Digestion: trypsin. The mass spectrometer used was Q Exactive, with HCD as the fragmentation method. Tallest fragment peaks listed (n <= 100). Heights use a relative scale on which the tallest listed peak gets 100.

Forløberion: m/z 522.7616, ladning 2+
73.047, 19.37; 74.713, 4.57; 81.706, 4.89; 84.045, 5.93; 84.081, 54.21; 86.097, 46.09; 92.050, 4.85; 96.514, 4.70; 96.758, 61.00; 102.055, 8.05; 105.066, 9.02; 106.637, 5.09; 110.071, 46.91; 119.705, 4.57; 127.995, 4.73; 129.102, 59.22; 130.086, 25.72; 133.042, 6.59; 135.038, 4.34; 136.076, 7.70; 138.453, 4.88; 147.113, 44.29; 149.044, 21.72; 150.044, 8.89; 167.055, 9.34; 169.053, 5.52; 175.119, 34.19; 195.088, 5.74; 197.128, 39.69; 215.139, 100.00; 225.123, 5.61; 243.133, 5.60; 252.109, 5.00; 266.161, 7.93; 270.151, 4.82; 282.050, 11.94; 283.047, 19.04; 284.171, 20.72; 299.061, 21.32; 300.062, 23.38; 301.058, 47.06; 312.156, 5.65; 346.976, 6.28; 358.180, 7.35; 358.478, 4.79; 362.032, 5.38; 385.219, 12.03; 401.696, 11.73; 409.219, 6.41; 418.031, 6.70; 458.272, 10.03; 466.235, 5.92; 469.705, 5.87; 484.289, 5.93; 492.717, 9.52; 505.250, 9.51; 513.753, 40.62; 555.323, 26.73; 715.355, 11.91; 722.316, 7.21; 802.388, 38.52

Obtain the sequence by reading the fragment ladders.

Given a precursor m/z of 522.7616 and a charge of 2+, the neutral mass equals 1043.509 Da.

Here is the y series, read from the C-terminus and starting from water plus a proton (19.018):
y1 147.113: +128.095 = K
y2 284.171: +137.058 = H
y3 385.219: +101.048 = T
y4 484.289: +99.070 = V
y5 555.323: +71.034 = A
y6 715.355: +160.032 = C(+57.02)
y7 802.388: +87.033 = S
Last y -> MH+ (whole peptide): 242.13 = a gap that may be E + L/I, or K + N (this step gives no order)

From these steps alone: {242.13}SC(+57.02)AVTHK.

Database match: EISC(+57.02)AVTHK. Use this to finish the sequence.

The gap of 242.13 is EI, calculated 242.127.
Total: 1043.507 Da calculated, 1043.509 Da from the precursor.

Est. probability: 0.99
Annotated peaks:
147.113: y1
284.171: y2
385.219: y3
484.289: y4
555.323: y5
715.355: y6
358.180: y6++
802.388: y7
401.696: y7++
243.133: b2
129.102: y1-H2O
130.086: y1-NH3
266.161: y2-H2O
225.123: b2-H2O
312.156: b3-H2O
102.055: a1
215.139: a2
513.753: precursor-H2O++
409.219: int AVTH
84.045: imm E-H2O
84.081: imm K-NH3
86.097: imm L/I
110.071: imm H
133.042: imm C(cam)